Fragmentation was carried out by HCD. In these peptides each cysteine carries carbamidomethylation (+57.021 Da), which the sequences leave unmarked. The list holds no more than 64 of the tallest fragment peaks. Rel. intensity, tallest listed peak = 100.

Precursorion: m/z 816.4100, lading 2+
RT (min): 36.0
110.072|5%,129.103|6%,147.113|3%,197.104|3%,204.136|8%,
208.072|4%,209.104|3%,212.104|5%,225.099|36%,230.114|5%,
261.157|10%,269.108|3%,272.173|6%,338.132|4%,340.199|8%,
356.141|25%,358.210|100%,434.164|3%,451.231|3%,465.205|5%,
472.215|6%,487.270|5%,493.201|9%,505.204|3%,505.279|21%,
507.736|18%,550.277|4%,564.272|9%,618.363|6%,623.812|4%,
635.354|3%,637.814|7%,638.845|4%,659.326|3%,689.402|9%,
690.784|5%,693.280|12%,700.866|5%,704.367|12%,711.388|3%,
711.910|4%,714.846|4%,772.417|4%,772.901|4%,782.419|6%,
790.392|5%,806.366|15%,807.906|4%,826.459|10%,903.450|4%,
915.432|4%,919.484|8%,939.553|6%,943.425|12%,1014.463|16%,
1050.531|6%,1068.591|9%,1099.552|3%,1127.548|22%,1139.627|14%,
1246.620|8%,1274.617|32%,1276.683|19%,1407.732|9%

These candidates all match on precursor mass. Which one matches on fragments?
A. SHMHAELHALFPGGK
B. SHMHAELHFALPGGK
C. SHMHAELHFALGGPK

A fits best.

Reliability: 0.90
Annotated peaks:
| m/z | ion |
|---|---|
| 147.113 | y1 |
| 204.136 | y2 |
| 261.157 | y3 |
| 358.210 | y4 |
| 505.279 | y5 |
| 618.363 | y6 |
| 689.402 | y7 |
| 826.459 | y8 |
| 939.553 | y9 |
| 1068.591 | y10 |
| 1139.627 | y11 |
| 1276.683 | y12 |
| 638.845 | y12++ |
| 1407.732 | y13 |
| 704.367 | y13++ |
| 772.901 | y14++ |
| 225.099 | b2 |
| 356.141 | b3 |
| 493.201 | b4 |
| 693.280 | b6 |
| 806.366 | b7 |
| 943.425 | b8 |
| 472.215 | b8++ |
| 1014.463 | b9 |
| 507.736 | b9++ |
| 1127.548 | b10 |
| 564.272 | b10++ |
| 1274.617 | b11 |
| 637.814 | b11++ |
| 714.846 | b13++ |
| 129.103 | y1-H2O |
| 340.199 | y4-H2O |
| 338.132 | b3-H2O |
| 197.104 | a2 |
| 465.205 | a4 |
| 915.432 | a8 |
| 1099.552 | a10 |
| 1246.620 | a11 |
| 807.906 | precursor-NH3++ |
| 209.104 | int HA |
| 212.104 | int PGG |
| 269.108 | int HM |
| 451.231 | int HAEL |
| 110.072 | imm. H |